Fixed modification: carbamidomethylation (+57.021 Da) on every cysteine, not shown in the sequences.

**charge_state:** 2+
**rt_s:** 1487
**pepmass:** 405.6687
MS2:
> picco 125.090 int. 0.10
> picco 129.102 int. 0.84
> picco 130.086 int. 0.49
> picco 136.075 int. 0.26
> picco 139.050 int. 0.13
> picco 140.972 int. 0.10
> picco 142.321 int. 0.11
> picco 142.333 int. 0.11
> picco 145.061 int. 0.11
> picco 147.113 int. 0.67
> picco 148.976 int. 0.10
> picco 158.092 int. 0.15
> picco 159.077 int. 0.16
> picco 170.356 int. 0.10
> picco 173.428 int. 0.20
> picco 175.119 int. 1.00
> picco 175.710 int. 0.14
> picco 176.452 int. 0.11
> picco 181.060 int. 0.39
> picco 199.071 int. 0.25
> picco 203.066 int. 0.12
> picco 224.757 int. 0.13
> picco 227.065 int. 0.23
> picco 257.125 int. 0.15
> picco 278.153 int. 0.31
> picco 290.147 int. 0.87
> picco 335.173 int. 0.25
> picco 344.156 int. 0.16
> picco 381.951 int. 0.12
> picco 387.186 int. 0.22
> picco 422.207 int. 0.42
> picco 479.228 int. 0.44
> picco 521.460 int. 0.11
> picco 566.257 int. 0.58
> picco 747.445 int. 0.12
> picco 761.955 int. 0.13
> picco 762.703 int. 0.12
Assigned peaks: y1-H2O 129.102, y1 147.113, y6 566.257, y1-NH3 130.086, y5 479.228, y4 422.207, y2 278.153, y3 335.173, b2-H2O 227.065
Candidate: EDSGSGMK
Reliability: 99%
Mods: none
Calculated monoisotopic mass: 809.3225 Da
Precursor error: +0.4 ppm
Explained intensity: 42%
Measured neutral mass: 809.323 Da

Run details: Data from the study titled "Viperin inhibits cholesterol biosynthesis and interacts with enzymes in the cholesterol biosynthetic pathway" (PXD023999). The sample is from Homo sapiens. Sample details: strain: HEK293T; material: cells; genotype: 3x-FLAG empty vector; treatment: anti-FLAG pull-down; extract: anti-FLAG immunoprecipitation. The peptides result from digestion with trypsin. These are HCD spectra acquired on Orbitrap Fusion.